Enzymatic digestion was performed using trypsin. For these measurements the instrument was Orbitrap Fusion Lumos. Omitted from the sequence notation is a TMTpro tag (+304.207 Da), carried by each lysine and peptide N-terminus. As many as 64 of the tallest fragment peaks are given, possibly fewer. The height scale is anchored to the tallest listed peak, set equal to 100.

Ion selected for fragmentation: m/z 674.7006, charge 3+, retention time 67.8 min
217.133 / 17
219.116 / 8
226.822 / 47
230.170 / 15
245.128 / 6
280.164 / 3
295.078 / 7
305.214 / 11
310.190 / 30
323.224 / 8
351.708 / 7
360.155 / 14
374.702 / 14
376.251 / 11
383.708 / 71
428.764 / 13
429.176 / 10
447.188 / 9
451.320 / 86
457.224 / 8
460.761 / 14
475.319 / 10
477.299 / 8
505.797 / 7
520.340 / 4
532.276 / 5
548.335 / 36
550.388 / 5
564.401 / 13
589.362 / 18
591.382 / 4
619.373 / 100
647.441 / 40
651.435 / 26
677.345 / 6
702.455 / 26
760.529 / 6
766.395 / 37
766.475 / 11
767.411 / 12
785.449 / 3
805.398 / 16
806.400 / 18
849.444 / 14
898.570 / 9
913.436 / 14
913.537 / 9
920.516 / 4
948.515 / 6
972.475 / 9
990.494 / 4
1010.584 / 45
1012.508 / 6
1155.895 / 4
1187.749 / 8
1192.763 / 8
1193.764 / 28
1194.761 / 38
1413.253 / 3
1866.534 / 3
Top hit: ATAAM[Oxidation]M[Oxidation]VPFDSIK
Reliability: 99%
Modifications: oxidation on M5 and oxidation on M6
Chemical formula: C77[13C]14H150N16[15N]4O26S2
Theoretical neutral mass: 2021.0823 Da
Share of listed intensity explained: 41%
Bond coverage: 10 of 12
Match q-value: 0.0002
Precursor neutral mass: 2021.080 Da
Fragment ions:
m/z 619.37: b4
m/z 451.32: y1
m/z 1010.58: y6
m/z 548.34: b3
m/z 651.44: y3
m/z 849.44: b6-CH4SO
m/z 360.16: internal-PFD
m/z 913.44: b6
m/z 564.40: y2
m/z 305.21: cleaved tag
m/z 376.25: b1
m/z 913.54: y5
m/z 447.19: internal-PFDS
m/z 477.30: b2
m/z 505.80: y6²⁺
m/z 1012.51: b7
m/z 948.52: b7-CH4SO
m/z 520.34: a3
m/z 591.38: a4